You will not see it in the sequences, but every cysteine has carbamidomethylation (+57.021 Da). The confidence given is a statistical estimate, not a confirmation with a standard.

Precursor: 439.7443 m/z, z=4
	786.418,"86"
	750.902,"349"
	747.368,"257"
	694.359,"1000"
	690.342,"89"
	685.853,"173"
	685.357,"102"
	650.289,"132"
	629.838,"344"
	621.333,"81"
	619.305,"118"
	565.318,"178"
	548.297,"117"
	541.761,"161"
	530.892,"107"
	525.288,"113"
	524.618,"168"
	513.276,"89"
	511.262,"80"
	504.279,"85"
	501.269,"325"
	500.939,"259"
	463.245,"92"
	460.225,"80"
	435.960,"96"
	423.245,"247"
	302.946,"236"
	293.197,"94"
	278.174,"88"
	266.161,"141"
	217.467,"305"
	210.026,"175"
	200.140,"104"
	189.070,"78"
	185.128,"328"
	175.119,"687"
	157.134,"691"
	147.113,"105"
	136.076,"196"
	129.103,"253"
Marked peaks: y(1) at 175.119 | y(5)^2 at 293.197 | y(9)^2 at 565.318 | y(10)^2 at 629.838 | y(11)^2 at 694.359 | y(11)^3 at 463.245 | y(12)^2 at 750.902 | y(12)^3 at 500.939 | y(13)^2 at 786.418 | y(13)^3 at 524.618 | y(14)^3 at 548.297 | b(2) at 185.128 | y(10)-NH3^2 at 621.333 | y(11)-H2O^2 at 685.357 | y(11)-NH3^2 at 685.853 | a(2) at 157.134 | y(12)^3 13C at 501.269
Sequences that fit:
1. LAALEEQRMEGKKPR 0.99
Chemical formula: C74H130N24O23S
Calculated monoisotopic mass: 1754.9461 Da
Backbone bonds with an ion: 8 of 14
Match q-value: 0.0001
Protein match: Pescadillo homolog (PES1, O00541)
Residues: 496-510
Taxon: Homo sapiens
Stretches of unproven order: Q7-E10, G11-P14

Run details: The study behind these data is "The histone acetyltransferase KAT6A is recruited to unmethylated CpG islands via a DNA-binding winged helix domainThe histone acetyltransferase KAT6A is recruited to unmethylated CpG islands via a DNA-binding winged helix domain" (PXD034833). Organism of origin: Homo sapiens. Recorded for this sample: strain: HEK293; material: cells; extract: FLAG immunoprecipitation. Proteolytic enzyme: trypsin. MS2 spectra: HCD, acquired on Q Exactive HF.